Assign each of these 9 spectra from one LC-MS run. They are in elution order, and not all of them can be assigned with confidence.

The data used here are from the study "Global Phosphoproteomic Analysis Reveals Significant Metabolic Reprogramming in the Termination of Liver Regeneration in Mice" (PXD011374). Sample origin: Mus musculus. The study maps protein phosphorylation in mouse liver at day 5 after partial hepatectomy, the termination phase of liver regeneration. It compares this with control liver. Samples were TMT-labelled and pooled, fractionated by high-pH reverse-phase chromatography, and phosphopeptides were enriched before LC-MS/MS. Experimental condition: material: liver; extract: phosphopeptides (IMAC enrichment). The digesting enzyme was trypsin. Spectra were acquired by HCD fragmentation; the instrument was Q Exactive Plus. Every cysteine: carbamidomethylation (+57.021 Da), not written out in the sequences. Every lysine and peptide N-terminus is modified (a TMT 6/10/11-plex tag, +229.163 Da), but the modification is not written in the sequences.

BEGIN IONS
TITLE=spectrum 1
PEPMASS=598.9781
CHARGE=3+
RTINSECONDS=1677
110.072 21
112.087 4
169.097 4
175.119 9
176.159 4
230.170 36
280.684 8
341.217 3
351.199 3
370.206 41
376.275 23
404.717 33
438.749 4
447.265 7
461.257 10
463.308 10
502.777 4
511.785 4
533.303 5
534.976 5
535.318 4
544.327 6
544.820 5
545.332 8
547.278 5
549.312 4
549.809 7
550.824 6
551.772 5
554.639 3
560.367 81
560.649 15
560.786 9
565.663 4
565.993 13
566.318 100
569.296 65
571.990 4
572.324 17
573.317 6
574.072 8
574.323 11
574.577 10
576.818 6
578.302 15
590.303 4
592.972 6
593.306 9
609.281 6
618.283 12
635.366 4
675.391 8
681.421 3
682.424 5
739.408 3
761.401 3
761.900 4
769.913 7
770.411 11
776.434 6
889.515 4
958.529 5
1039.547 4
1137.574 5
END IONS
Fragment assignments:
376.275  y1
463.308  y2
560.367  y3
280.684  y3++
675.391  y4
776.434  y5
889.515  y6
739.408  b4
370.206  b4++
618.283  b8++
404.717  b5-H3PO4++
461.257  b6-H3PO4++
511.785  b7-H3PO4++
551.772  b7-H2O++
1137.574  b8-H3PO4
569.296  b8-H3PO4++
609.281  b8-H2O++
566.318  precursor-H3PO4+++
592.972  precursor-H2O+++
593.306  precursor-NH3+++
110.072  H immonium
112.087  R-NH3 immonium
230.170  tag ion
Peptide: HRTDS[Phospho]LTDPSK
Probability correct: 99%
Calculated mass: 1793.9079 Da | Explained intensity: 65% | Taxon: Mus musculus | Residues whose order the peaks leave open: H1-D4

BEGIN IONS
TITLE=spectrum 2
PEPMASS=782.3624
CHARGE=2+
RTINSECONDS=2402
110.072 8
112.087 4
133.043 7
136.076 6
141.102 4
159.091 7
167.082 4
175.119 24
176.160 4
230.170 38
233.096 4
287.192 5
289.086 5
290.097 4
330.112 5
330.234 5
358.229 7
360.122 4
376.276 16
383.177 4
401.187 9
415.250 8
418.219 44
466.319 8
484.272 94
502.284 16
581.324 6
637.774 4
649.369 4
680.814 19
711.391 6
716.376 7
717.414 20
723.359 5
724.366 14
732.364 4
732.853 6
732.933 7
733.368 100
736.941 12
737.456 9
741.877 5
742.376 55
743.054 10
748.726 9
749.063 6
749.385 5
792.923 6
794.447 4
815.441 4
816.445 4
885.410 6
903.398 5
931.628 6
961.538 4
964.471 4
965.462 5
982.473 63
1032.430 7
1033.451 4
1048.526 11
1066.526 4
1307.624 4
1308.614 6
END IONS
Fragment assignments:
175.119  y1
418.219  y3
885.410  y8
982.473  y9
287.192  b1
358.229  b2
415.250  b3
401.187  y3-NH3
964.471  y9-H2O
965.462  y9-NH3
484.272  b4-H3PO4
581.324  b5-H3PO4
1048.526  b10-H3PO4
330.234  a2
733.368  precursor-H3PO4++
112.087  R-NH3 immonium
159.091  W immonium
230.170  tag ion
Peptide: GAGS[Phospho]PPPASDWGR
Probability correct: 99%
Calculated mass: 1562.7082 Da | Explained intensity: 55% | Taxon: Mus musculus | Residues whose order the peaks leave open: P6-D10, W11-G12

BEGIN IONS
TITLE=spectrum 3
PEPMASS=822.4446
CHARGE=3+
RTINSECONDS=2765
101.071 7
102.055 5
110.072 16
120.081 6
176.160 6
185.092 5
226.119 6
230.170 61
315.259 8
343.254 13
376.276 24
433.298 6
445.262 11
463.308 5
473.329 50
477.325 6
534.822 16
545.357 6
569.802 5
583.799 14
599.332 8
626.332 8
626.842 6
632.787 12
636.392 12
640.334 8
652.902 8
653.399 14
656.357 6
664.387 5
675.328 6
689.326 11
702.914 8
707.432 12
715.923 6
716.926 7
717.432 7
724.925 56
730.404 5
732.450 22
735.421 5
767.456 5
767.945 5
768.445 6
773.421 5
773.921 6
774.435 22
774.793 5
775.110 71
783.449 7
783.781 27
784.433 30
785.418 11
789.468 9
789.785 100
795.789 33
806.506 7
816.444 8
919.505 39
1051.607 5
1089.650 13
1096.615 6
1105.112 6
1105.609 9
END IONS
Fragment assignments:
376.276  y1
463.308  y2
664.387  y4
735.421  y5
919.505  y7
343.254  b1
534.822  b9++
773.921  b13++
1051.607  b9-NH3
724.925  b13-H3PO4++
315.259  a1
789.785  precursor-H3PO4+++
816.444  precursor-H2O+++
230.170  tag ion
Peptide: LGGPSASLRPLTS[Phospho]PSANSSK
Probability correct: 80%
Lower-ranked matches: LGGPSASLRPLT[Phospho]SPSANSSK 10%
Taxon: Mus musculus

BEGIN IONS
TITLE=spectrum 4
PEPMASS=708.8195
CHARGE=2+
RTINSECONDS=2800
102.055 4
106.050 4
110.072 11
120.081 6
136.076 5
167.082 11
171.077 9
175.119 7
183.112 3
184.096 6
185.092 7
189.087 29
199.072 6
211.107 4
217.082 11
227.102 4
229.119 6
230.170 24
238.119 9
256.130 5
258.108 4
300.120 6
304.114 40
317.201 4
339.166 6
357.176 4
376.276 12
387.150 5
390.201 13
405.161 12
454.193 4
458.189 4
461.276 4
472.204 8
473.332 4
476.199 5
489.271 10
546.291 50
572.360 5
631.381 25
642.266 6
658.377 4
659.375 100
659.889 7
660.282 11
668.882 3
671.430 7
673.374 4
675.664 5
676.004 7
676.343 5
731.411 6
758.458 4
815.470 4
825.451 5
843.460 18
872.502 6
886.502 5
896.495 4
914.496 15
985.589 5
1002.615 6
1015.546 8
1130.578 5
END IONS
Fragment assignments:
106.050  y1
390.201  b1
489.271  b2
546.291  b3
659.375  b4
843.460  b6
914.496  b7
1015.546  b8
1130.578  b9
189.087  y2-H3PO4
304.114  y3-H3PO4
405.161  y4-H3PO4
476.199  y5-H3PO4
660.282  y7-H3PO4
825.451  b6-H2O
896.495  b7-H2O
461.276  a2
631.381  a4
815.470  a6
886.502  a7
167.082  int(PS-H2O)
185.092  int(PS)
199.072  int(TD-H2O)
217.082  int(TD)
238.119  int(PSA-H2O)
256.130  int(PSA)
357.176  int(PSAT)
472.204  int(PSATD)
230.170  tag ion
Peptide: CVGLPSATDT[Phospho]S
Probability correct: 80%
Lower-ranked matches: CVGLPSATDTS[Phospho] 15%
Taxon: Mus musculus

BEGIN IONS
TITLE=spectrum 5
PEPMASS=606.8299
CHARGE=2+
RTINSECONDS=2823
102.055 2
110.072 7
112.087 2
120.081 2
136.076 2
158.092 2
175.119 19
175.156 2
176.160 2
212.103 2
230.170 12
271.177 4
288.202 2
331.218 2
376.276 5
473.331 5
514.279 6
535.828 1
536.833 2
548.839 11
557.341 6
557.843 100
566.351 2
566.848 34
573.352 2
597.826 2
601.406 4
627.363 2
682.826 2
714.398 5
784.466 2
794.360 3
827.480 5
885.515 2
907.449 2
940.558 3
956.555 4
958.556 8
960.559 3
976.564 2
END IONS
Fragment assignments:
175.119  y1
288.202  y2
601.406  y5
331.218  b1
158.092  y1-NH3
271.177  y2-NH3
784.466  y7-H3PO4
514.279  b3-H3PO4
627.363  b4-H3PO4
714.398  b5-H3PO4
794.360  b5-H2O
827.480  b6-H3PO4
907.449  b6-H2O
940.558  b7-H3PO4
557.843  precursor-H3PO4++
597.826  precursor-H2O++
112.087  R-NH3 immonium
230.170  tag ion
Peptide: TNS[Phospho]LSLIR
Probability correct: 98%
Calculated mass: 1211.6478 Da | Explained intensity: 63% | Taxon: Mus musculus | Residues whose order the peaks leave open: N2-S3, L4-L6

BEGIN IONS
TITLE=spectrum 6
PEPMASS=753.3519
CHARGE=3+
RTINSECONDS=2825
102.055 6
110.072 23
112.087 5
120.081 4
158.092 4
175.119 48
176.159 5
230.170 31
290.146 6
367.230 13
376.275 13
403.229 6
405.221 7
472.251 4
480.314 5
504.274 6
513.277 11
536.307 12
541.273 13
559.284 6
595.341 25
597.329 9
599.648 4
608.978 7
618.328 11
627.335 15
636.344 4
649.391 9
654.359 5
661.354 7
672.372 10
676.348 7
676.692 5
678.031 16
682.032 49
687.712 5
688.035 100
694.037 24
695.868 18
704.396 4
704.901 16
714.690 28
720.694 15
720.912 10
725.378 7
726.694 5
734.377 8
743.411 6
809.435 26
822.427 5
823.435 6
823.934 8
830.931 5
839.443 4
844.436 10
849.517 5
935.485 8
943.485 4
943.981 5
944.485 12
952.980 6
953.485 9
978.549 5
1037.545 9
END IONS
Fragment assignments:
175.119  y1
290.146  y2
403.229  y3
367.230  b1
480.314  b2
595.341  b3
809.435  b5
405.221  b5++
1037.545  b7
597.329  b8++
661.354  b9++
158.092  y1-NH3
472.251  y4-H3PO4
559.284  y5-H3PO4
672.372  y6-H3PO4
695.868  b10-H3PO4++
720.694  precursor-H3PO4+++
513.277  int(LDRQ)
110.072  H immonium
112.087  R-NH3 immonium
230.170  tag ion
Peptide: HLDVDLDRQS[Phospho]LSS[Phospho]IDR
Probability correct: 85%
Lower-ranked matches: HLDVDLDRQS[Phospho]LS[Phospho]SIDR 15%
Calculated mass: 2257.0344 Da | Explained intensity: 37% | Taxon: Mus musculus | Residues whose order the peaks leave open: V4-D5, L6-D7, S10-S13

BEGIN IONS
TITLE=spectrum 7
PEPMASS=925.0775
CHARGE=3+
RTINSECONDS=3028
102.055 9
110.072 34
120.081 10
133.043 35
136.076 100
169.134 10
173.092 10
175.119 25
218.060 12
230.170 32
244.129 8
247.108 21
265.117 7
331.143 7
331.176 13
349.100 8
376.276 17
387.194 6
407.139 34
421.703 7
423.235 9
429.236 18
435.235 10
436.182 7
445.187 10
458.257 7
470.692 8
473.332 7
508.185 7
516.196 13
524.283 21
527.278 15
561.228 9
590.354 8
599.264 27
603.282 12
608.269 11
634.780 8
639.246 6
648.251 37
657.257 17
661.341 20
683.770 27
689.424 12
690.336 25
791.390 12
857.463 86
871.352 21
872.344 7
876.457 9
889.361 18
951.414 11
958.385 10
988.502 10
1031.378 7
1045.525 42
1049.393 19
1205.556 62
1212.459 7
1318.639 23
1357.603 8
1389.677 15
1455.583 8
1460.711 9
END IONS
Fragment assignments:
175.119  y1
423.235  y3
524.283  y4
661.341  y5
331.176  y5++
857.463  y7
429.236  y7++
988.502  y8
1045.525  y9
1205.556  y10
603.282  y10++
1318.639  y11
1389.677  y12
1460.711  y13
458.257  b2
889.361  b5
1049.393  b6
1212.459  b7
1455.583  b10
527.278  b3-H3PO4
690.336  b4-H3PO4
791.390  b5-H3PO4
871.352  b5-H2O
872.344  b5-NH3
951.414  b6-H3PO4
1031.378  b6-H2O
1357.603  b10-H3PO4
173.092  int(TA)
218.060  int(CG)
244.129  int(TAA)
247.108  int(YT-H2O)
265.117  int(YT)
331.143  int(ICG)
349.100  int(CGM)
435.235  int(PVHT)
110.072  H immonium
120.081  F immonium
133.043  C(cam) immonium
136.076  Y immonium
230.170  tag ion
Peptide: NNS[Phospho]YTCYTAAICGMPVHTTFR
Probability correct: 99%
Calculated mass: 2772.2062 Da | Explained intensity: 72% | Taxon: Mus musculus | Residues whose order the peaks leave open: N1-N2, S3-T5, P15-V16, T19-F20

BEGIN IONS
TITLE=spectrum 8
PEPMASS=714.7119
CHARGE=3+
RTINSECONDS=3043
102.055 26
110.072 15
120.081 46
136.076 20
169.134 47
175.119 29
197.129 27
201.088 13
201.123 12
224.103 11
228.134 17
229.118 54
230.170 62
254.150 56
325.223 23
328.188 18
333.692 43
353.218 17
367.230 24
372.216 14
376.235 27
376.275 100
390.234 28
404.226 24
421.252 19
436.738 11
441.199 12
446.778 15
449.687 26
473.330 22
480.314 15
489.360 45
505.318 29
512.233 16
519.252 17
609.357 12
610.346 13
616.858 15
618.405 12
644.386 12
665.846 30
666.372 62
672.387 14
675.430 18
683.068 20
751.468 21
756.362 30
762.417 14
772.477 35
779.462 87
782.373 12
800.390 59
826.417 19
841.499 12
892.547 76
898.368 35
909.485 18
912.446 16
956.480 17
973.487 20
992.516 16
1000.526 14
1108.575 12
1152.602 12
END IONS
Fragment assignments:
175.119  y1
404.226  y3
519.252  y4
898.368  y7
449.687  y7++
367.230  b1
480.314  b2
609.357  b3
666.372  b4
333.692  b4++
779.462  b5
390.234  b5++
892.547  b6
446.778  b6++
800.390  y7-H3PO4
956.480  y9-H3PO4
1152.602  y11-H3PO4
751.468  a5
254.150  int(PVG)
353.218  int(PVGV)
102.055  E immonium
110.072  H immonium
230.170  tag ion
Peptide: HLEGLLPVGVPTT[Phospho]DTQR
Probability correct: 75%
Lower-ranked matches: HLEGLLPVGVPT[Phospho]TDTQR 20%
Taxon: Mus musculus

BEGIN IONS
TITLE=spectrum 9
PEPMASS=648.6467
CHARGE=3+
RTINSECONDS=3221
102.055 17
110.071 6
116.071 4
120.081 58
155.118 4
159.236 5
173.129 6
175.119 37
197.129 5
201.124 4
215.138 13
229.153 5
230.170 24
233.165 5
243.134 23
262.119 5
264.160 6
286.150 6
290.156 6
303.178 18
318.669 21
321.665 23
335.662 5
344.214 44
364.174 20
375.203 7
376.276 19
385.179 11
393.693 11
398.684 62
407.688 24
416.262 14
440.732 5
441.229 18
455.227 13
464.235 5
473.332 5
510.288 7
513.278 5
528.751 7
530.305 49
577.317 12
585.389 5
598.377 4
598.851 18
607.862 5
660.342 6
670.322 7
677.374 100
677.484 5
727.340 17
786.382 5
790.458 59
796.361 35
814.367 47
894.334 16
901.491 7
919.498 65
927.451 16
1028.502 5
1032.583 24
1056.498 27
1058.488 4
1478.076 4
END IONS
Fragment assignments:
175.119  y1
303.178  y2
416.262  y3
530.305  y4
677.374  y5
790.458  y6
919.498  y7
1032.583  y8
344.214  b1
286.150  y2-NH3
513.278  y4-NH3
660.342  y5-NH3
901.491  y7-H2O
510.288  b3-H3PO4
670.322  b4-H3PO4
727.340  b5-H3PO4
814.367  b6-H3PO4
894.334  b6-H2O
927.451  b7-H3PO4
1056.498  b8-H3PO4
173.129  int(SL-CO)
201.124  int(SL)
215.138  int(LE-CO)
243.134  int(LE)
262.119  int(FN)
375.203  int(LFN)
102.055  E immonium
120.081  F immonium
230.170  tag ion
Peptide: NPS[Phospho]CGSLELFNLQR
Probability correct: 99%
Calculated mass: 1942.9175 Da | Explained intensity: 65% | Taxon: Mus musculus | Residues whose order the peaks leave open: P2-S6